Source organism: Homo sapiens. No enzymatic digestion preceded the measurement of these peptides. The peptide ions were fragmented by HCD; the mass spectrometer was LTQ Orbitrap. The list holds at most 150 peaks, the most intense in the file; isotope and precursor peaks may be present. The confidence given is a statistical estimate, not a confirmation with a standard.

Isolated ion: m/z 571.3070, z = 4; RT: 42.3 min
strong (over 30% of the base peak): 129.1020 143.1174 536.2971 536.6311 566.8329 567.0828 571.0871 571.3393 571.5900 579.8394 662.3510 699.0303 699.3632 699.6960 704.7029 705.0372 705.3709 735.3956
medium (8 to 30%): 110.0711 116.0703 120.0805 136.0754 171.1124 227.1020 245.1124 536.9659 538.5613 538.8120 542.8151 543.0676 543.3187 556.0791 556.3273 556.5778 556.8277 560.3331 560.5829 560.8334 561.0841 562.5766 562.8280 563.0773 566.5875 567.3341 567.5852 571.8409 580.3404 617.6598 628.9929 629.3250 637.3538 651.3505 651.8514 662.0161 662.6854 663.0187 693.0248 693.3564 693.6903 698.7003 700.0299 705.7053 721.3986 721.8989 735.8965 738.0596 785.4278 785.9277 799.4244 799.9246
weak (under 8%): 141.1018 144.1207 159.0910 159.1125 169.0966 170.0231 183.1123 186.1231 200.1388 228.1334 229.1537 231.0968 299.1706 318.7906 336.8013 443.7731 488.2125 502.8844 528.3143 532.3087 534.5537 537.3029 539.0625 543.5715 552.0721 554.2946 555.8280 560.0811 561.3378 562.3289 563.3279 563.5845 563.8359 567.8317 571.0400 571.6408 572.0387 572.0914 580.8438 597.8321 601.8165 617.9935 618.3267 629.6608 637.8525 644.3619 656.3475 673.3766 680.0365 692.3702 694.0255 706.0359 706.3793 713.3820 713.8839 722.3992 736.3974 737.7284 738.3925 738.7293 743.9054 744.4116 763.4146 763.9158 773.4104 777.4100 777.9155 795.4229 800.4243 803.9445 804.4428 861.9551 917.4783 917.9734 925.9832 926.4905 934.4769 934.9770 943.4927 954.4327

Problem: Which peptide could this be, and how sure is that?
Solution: AVQVYDYREKRARVVFGPE (0.99)

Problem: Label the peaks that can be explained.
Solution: imm. F (120.0805); imm. Y (136.0754); a2 (143.1174); a2 M+1 (144.1207); b2 (171.1124); y2-H2O (227.1020); y2 (245.1124); b3 (299.1706); y13+++ (536.2971); y13+++ M+1 (536.6311); y13+++ M+2 (536.9659); y13+++ M+3 (537.3029); y10++ (579.8394); y10++ M+1 (580.3404); y10++ M+2 (580.8438); y15+++ (628.9929); y15+++ M+1 (629.3250); y15+++ M+2 (629.6608); y11++ (644.3619); y16+++ (662.0161); y16+++ M+1 (662.3510); y16+++ M+2 (662.6854); y16+++ M+3 (663.0187); b17+++ (680.0365); y17+++ (704.7029); y17+++ M+1 (705.0372); y17+++ M+2 (705.3709); y17+++ M+3 (705.7053); y18+++ (737.7284); y18+++ M+1 (738.0596); y18+++ M+2 (738.3925); y18+++ M+3 (738.7293); y7-H2O (785.4278); y13-NH3++ (795.4229); y13++ (803.9445); y13++ M+1 (804.4428); y15-NH3++ (934.4769); y15-NH3++ M+1 (934.9770)

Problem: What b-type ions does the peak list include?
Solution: b2, b3 and b17.

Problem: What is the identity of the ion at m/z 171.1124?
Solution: m/z 171.1124 corresponds to b2, i.e. the first 2 residues (AV), charge 1+.

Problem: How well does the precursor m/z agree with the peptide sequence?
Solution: Theory gives m/z 571.3065; the error is then +0.9 ppm.